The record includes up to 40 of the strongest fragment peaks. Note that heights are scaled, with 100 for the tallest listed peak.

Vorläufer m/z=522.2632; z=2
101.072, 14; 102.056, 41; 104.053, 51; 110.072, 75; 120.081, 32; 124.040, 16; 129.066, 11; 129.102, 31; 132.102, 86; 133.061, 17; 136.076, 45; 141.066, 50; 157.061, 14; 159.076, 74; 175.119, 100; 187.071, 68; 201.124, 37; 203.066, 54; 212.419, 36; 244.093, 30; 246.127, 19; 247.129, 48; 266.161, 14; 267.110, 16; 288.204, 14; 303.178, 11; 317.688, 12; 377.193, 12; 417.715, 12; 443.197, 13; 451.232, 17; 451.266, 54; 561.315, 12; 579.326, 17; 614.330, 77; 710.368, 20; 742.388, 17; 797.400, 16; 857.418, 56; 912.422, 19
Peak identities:
- 102.056: immonium E
- 104.053: immonium M
- 110.072: immonium H
- 132.102: y1
- 247.129: y2
- 266.161: b2
- 377.193: b3-H2O
- 451.232: int HEAL
- 561.315: b5-H2O
- 579.326: b5
- 710.368: b6
- 797.400: b7
- 912.422: b8
Matches:
1. KHEALMSDL, probability 0.99
Modifications: none; Chemical formula: C44H74N12O15S; Mass error: +0.1 ppm; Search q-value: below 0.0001; Protein: Spectrin alpha chain, non-erythrocytic 1 (SPTAN1, Q13813); Protein positions: 931-939; Species: Homo sapiens; Order taken from the database: K1-H2, E3-L5

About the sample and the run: The sample was obtained from Homo sapiens. Cleavage enzyme: trypsin. Precursors were fragmented using HCD; instrument: Q Exactive HF.